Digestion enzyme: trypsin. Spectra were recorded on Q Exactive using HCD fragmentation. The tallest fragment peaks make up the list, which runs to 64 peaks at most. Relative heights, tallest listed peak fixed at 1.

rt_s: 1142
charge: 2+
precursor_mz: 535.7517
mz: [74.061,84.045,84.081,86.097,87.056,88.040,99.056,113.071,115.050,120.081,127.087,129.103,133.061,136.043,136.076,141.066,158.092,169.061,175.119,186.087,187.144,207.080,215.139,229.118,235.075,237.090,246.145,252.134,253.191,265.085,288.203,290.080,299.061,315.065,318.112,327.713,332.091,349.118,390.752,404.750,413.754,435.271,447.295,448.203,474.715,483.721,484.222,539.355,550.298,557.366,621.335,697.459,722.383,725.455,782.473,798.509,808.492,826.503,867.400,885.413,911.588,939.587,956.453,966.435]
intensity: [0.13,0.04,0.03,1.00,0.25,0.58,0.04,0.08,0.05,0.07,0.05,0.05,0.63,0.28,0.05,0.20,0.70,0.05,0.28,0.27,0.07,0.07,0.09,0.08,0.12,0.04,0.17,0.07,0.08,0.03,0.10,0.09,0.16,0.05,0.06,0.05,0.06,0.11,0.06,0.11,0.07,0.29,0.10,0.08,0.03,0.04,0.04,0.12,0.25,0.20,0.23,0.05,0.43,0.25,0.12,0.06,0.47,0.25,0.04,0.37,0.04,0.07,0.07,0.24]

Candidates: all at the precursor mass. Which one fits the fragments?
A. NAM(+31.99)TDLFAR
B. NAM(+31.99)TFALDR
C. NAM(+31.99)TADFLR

Result: C, NAM(+31.99)TADFLR.

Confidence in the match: strong, 90%
Matched peaks:
74.061,imm T
86.097,imm L/I
87.056,a(1)
88.040,imm D
120.081,imm F
158.092,a(2)
169.061,b(2)-NH3
175.119,y(1)
186.087,b(2)
207.080,internal AM(+31.99)-CO
235.075,internal AM(+31.99)
237.090,internal M(+31.99)T-CO
265.085,internal M(+31.99)T
288.203,y(2)
332.091,b(3)-NH3
349.118,b(3)
435.271,y(3)
550.298,y(4)
621.335,y(5)
722.383,y(6)
867.400,y(7)-H2O
885.413,y(7)
956.453,y(8)